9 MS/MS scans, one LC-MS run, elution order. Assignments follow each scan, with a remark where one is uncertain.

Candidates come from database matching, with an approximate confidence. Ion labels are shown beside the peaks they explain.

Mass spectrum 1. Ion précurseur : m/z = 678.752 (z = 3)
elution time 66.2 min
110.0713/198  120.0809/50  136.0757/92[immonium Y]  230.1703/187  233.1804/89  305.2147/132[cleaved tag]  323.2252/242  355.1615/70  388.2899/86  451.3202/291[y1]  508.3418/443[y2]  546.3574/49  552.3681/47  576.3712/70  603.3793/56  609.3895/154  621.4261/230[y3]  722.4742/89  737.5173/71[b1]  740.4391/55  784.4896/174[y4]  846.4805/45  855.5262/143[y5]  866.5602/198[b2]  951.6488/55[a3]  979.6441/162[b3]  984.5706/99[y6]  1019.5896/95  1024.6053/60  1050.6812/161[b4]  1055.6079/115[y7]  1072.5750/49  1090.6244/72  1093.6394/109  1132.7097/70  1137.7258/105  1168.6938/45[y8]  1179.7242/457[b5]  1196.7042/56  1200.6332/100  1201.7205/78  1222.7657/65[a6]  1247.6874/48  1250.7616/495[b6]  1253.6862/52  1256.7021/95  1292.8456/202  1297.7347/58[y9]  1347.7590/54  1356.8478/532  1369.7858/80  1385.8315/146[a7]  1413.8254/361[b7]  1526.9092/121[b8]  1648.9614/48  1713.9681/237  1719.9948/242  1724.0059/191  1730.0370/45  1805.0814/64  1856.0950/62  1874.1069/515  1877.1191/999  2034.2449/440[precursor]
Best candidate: (tmtpro)-K(tmtpro)EIAEAYLGK(tmtpro) (prob. 0.99)
Backbone bonds with an ion: 9 of 9
Cleavage: one end was not made by the enzyme

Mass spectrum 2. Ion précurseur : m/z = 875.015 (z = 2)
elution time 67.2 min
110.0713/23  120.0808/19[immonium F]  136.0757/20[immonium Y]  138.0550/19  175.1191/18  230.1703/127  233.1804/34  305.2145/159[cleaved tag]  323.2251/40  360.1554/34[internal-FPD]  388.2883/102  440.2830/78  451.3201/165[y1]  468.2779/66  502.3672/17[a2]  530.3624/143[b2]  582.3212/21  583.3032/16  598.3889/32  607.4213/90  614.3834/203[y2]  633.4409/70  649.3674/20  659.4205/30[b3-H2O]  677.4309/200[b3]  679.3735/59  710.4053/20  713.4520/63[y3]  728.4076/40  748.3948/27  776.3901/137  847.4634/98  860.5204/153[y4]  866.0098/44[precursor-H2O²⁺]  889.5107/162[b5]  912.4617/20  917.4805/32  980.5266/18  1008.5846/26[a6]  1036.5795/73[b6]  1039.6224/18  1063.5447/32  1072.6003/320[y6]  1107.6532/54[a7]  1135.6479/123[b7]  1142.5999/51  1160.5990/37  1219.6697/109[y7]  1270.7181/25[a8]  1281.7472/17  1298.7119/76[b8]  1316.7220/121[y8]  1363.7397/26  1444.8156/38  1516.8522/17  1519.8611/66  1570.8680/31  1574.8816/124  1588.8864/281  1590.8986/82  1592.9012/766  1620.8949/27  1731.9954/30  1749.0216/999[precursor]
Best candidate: K(tmtpro)PFPDFVYK(tmtpro) (prob. 0.95)
Backbone bonds with an ion: 7 of 8
From protein: Dihydropyrimidinase-related protein 2 (Dpysl2, P47942)

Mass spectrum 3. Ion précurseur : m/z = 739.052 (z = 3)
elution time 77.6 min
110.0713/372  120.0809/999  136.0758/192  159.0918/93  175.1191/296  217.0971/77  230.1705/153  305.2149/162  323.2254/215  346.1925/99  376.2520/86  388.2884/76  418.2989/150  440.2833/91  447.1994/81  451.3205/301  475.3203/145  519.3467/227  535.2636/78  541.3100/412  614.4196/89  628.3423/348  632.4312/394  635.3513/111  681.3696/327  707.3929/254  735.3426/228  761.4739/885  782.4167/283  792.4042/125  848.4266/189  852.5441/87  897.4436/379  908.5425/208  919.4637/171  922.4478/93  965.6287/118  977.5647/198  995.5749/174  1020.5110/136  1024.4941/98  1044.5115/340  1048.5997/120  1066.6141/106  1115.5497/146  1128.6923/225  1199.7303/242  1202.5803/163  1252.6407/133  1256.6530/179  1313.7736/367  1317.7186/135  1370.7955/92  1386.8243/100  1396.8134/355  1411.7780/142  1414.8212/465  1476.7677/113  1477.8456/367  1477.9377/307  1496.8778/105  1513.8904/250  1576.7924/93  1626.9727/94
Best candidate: unassigned

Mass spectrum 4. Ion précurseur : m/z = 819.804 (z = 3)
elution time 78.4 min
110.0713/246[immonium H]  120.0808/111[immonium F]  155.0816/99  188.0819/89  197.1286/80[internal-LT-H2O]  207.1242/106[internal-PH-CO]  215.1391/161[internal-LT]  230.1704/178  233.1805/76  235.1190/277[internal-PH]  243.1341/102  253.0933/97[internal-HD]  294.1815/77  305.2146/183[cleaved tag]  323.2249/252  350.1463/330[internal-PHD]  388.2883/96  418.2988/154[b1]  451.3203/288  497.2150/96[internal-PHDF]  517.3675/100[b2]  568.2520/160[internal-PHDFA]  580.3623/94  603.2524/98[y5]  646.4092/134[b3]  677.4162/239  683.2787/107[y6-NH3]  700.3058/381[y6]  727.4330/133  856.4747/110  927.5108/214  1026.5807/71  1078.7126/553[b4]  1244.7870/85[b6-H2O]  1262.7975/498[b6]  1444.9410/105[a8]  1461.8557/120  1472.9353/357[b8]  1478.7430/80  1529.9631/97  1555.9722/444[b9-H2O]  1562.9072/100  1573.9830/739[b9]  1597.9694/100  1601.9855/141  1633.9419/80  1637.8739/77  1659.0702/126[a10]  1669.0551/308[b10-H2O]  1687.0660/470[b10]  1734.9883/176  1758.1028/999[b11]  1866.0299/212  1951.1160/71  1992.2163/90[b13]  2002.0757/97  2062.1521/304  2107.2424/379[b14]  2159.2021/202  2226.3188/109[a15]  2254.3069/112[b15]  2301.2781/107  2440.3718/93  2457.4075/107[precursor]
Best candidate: (tmtpro)-LVEK(tmtpro)PSPLTLAPHDFAN (prob. 0.99)
Backbone bonds with an ion: 13 of 16
From protein: Coatomer subunit beta (Copb1, P23514)
Cleavage: one end was not made by the enzyme

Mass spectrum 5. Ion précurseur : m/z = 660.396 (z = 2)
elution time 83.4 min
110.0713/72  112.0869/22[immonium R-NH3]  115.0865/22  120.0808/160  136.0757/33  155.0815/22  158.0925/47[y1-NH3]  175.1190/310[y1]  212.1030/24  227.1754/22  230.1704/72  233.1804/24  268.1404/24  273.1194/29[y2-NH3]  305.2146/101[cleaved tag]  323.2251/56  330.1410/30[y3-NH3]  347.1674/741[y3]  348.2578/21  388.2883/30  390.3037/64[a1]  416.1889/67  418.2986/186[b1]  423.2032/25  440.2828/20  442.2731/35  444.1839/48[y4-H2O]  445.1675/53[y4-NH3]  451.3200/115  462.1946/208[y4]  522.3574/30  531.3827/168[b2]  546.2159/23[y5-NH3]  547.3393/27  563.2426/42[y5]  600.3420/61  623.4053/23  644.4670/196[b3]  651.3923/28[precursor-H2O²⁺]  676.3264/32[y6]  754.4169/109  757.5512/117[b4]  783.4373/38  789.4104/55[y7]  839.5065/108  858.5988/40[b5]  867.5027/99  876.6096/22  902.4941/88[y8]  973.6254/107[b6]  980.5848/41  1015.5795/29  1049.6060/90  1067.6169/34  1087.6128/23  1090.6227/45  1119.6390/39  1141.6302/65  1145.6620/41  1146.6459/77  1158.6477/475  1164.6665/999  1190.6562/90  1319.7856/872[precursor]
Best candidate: (tmtpro)-LLLLTN(deam)GDR (prob. 0.99)
Backbone bonds with an ion: 7 of 8

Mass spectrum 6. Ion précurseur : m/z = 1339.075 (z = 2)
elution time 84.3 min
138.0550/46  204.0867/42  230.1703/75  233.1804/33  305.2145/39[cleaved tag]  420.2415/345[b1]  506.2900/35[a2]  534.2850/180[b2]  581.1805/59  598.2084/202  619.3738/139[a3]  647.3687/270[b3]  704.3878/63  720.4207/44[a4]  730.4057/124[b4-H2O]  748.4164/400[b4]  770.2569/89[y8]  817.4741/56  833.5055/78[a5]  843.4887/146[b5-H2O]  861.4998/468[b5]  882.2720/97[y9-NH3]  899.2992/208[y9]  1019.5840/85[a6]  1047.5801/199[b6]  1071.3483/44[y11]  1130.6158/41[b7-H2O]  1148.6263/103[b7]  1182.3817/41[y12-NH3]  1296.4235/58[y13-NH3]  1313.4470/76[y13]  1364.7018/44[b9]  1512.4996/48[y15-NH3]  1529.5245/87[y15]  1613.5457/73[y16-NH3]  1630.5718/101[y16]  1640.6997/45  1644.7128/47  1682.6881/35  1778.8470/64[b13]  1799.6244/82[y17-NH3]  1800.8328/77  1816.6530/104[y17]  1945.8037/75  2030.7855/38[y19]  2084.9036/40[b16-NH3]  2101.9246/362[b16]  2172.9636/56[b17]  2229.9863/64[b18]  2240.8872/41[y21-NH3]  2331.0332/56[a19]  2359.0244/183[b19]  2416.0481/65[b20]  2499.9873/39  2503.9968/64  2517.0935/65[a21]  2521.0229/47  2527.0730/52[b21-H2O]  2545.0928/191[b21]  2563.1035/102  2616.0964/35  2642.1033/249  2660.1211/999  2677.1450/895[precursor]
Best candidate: (tmtpro)-DNLTLWTSENQGDEGDAGEGEN and a sodium ion in place of a proton (+21.982 Da), position not fixed by the fragments (prob. 0.90)
From protein: 14-3-3 protein beta/alpha (Ywhab, P35213)

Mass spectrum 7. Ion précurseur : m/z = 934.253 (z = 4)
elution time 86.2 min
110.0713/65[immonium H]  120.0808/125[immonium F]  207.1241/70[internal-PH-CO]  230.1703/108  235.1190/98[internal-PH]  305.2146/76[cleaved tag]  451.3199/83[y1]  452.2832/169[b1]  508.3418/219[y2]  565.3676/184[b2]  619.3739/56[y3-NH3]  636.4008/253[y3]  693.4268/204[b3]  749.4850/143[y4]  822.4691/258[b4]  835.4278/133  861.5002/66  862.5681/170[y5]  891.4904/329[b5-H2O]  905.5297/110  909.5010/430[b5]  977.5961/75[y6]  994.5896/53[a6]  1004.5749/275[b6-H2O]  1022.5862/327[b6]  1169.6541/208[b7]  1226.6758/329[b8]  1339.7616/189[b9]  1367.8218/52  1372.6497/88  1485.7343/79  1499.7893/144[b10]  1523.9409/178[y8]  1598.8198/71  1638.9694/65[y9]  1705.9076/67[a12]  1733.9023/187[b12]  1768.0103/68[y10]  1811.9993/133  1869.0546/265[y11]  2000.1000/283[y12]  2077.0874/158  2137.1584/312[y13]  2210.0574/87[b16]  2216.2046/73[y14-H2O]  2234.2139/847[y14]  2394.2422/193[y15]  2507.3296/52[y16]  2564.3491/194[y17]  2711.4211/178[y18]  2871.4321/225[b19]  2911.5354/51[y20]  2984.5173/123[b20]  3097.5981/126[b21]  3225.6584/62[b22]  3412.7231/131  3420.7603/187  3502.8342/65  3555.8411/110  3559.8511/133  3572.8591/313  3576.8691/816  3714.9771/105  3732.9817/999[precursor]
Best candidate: (tmtpro)-FIQESIFGLC(cam)PHMTEDNK(tmtpro)DLIQGK(tmtpro) isolated at M+1 (prob. 0.99)
Backbone bonds with an ion: 22 of 23
From protein: Protein disulfide-isomerase A3 (Pdia3, P11598)

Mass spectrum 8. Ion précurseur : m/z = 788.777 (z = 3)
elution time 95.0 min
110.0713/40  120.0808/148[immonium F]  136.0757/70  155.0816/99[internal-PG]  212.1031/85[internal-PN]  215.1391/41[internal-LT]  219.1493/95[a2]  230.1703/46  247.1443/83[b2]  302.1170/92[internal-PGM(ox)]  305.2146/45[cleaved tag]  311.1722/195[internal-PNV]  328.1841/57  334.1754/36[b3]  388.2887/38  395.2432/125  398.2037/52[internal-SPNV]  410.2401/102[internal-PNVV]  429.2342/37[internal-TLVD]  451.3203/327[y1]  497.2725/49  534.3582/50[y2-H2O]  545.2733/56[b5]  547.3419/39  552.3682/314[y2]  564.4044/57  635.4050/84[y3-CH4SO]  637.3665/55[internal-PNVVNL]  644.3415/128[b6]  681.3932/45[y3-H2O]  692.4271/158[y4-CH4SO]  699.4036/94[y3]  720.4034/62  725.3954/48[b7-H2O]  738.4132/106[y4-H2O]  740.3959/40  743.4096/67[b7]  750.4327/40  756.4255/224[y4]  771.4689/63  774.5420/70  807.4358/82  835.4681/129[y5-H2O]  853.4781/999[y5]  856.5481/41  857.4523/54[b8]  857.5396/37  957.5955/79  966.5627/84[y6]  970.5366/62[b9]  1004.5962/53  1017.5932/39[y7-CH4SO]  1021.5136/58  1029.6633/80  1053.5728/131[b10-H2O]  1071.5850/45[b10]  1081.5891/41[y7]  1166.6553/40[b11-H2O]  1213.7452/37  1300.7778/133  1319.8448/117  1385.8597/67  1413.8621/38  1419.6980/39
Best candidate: VFSPNVVNLTLVDLPGM(ox)TK(tmtpro) (prob. 0.99)
Backbone bonds with an ion: 15 of 18
From protein: Dynamin-1-like protein (Dnm1l, O35303)

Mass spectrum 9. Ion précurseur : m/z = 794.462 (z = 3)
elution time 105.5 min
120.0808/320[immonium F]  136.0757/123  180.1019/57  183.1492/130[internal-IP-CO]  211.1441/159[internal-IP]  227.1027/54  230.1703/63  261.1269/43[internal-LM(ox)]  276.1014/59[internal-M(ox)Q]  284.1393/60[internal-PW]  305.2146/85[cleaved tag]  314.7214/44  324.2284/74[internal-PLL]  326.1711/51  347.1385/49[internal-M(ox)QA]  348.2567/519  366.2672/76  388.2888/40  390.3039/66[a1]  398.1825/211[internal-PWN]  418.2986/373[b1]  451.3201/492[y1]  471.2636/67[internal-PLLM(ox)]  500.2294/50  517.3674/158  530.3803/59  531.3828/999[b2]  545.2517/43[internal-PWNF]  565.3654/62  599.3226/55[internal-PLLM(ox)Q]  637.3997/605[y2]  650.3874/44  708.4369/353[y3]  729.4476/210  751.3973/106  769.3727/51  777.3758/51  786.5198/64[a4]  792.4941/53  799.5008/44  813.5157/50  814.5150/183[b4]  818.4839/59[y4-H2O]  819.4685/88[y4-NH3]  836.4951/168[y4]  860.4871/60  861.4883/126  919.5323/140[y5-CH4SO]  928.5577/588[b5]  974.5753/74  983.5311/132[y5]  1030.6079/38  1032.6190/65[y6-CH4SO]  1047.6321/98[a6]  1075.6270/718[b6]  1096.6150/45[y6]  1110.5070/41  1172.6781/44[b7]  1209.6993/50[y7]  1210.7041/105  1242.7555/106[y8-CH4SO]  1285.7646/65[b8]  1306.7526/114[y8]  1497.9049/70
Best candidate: (tmtpro)-IIPWNFPLLM(ox)QAWK(tmtpro) (prob. 0.99)
Backbone bonds with an ion: 12 of 13
From protein: Aldehyde dehydrogenase, mitochondrial (Aldh2, P11884)
Cleavage: one end was not made by the enzyme

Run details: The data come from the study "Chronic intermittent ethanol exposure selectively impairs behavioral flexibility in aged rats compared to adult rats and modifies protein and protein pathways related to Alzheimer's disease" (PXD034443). The sample under study is from Rattus norvegicus. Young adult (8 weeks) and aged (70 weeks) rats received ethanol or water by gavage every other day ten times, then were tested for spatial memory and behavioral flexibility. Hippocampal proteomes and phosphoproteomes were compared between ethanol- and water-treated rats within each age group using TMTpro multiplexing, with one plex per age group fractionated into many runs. Sample conditions: material: hippocampus; time: young adult (8 weeks old at start); tmt mix: ethanol gavage and water gavage rats; fraction: 11. Cleaved with trypsin. Instrument of acquisition: Q Exactive HF.